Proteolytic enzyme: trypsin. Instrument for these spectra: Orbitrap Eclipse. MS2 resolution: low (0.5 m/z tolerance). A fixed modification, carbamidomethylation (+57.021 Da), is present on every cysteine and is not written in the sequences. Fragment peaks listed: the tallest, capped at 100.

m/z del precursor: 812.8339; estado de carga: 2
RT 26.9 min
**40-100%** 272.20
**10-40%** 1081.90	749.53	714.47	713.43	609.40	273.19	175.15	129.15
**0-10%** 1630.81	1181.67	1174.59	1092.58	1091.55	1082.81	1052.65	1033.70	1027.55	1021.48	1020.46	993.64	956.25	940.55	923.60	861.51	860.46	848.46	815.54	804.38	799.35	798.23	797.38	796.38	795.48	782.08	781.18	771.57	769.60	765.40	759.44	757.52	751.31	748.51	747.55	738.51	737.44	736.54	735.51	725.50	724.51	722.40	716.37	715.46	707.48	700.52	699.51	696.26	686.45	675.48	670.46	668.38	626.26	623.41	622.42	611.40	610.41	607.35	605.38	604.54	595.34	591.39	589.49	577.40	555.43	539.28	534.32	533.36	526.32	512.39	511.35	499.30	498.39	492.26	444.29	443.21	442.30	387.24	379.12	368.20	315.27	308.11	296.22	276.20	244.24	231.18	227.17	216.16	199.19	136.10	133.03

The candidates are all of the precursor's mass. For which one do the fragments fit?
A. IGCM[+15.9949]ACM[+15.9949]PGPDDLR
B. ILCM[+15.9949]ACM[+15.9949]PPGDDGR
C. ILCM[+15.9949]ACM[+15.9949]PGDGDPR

C, that is, ILCM[+15.9949]ACM[+15.9949]PGDGDPR.

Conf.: 99%
Peak assignments: 175.15 y1, 272.20 y2, 444.29 y4, 713.43 y7, 860.46 y8, 1020.46 y9, 1091.55 y10, 227.17 b2, 534.32 b4, 605.38 b5, 765.40 b6, 199.19 a2, 577.40 a5, 737.44 a6, 387.24 y3 or b3, 714.47 y7 13C, 861.51 y8 13C, 1092.58 y10 13C